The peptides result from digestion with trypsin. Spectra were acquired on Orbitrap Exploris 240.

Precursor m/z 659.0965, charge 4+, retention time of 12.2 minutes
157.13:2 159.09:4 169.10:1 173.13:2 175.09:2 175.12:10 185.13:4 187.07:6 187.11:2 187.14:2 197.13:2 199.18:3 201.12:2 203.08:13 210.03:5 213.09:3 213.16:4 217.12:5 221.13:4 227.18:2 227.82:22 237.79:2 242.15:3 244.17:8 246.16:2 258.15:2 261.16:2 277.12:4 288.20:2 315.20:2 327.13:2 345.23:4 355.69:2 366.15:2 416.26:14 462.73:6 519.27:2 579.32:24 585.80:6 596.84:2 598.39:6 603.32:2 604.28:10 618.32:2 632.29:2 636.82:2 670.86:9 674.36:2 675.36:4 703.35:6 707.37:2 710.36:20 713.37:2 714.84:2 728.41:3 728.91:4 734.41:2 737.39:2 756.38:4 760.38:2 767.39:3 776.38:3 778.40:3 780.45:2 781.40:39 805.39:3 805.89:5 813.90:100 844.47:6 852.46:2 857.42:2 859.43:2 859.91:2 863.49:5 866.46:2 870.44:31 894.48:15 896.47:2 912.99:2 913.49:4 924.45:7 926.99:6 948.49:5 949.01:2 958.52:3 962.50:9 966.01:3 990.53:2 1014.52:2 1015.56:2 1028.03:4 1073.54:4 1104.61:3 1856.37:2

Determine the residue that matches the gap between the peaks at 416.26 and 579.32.
Observed difference: 163.06. Matching residue: tyrosine (Y). Residue mass: 163.06.

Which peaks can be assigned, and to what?
y1+ +R: 175.12
y2+ +A: 246.16
y3+ +V: 345.23
y4+ +A: 416.26
y5+ +Y: 579.32
y6+ +M: 710.36
y6++: 355.69
y7+ +A: 781.40
y8+ +I: 894.48
y18++: 966.01
y19++ +V: 1015.56
b6+: 604.28
b7+ +V: 703.35
b9+ +PG: 857.42
b13++: 670.86
b15++ +GN: 756.38
b16++ +D: 813.90
b17++ +I: 870.44
b18++ +I: 926.99
b18+++: 618.32
b19++ +A: 962.50
b20++ +M: 1028.03
y9-NH3+: 990.53
b16-NH3++: 805.39
a7+: 675.36
int IA-CO: 157.13
int AM-CO: 175.09
int IA: 185.13
int GE: 187.07
int VP: 197.13
int II-CO: 199.18
int AM: 203.08
int II: 227.18
int AVA: 242.15
int AMY: 366.15
b16-NH3++ iso1: 805.89

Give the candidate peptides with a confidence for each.
1. RGEGFGVPGIRVDGNDIIAMYAVAR 99%